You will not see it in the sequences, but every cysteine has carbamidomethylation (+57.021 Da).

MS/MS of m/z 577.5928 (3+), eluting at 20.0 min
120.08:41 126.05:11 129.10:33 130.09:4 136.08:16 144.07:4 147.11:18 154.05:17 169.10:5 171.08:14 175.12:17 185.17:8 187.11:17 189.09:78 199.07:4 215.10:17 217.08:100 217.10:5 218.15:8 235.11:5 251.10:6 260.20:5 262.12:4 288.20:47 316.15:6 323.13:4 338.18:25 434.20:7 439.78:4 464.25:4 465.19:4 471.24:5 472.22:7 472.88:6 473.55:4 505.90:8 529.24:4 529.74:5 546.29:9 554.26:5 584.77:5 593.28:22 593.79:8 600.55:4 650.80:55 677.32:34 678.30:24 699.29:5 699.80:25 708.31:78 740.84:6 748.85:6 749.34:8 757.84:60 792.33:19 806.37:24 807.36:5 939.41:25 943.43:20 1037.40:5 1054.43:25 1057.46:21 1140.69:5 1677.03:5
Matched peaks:
175.12 → y1
288.20 → y2
546.29 → y4
677.32 → y5
806.37 → y6
943.43 → y7
472.22 → y7++
1057.46 → y8
529.24 → y8++
593.28 → y9++
650.80 → y10++
708.31 → y11++
757.84 → y12++
217.08 → b2
316.15 → b3
1054.43 → b9
584.77 → y9-NH3++
699.80 → y11-NH3++
748.85 → y12-H2O++
749.34 → y12-NH3++
199.07 → b2-H2O
1037.40 → b9-NH3
189.09 → a2
187.11 → internal-VN[Deamidated]-CO
215.10 → internal-VN[Deamidated]
529.74 → y8++ isotope
Call: SEVN[Deamidated]DKNHEMEEIR
Estimated confidence: 0.99
Close rivals: none
Mods: deamidation on N4
Formula: C69H111N21O29S
Monoisotopic mass: 1729.7577 Da
Precursor mass error: -0.7 ppm
Bond coverage: 11 of 13
Protein: Structural maintenance of chromosomes protein 1A (SMC1A, Q14683)
Protein's organism: Homo sapiens
Measured neutral mass: 1729.757 Da
Residues whose order the peaks leave open: S1-E2

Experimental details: Sample organism: Homo sapiens. Experimental condition: strain: LoVo. The sample was digested using trypsin. The fragments were produced by HCD.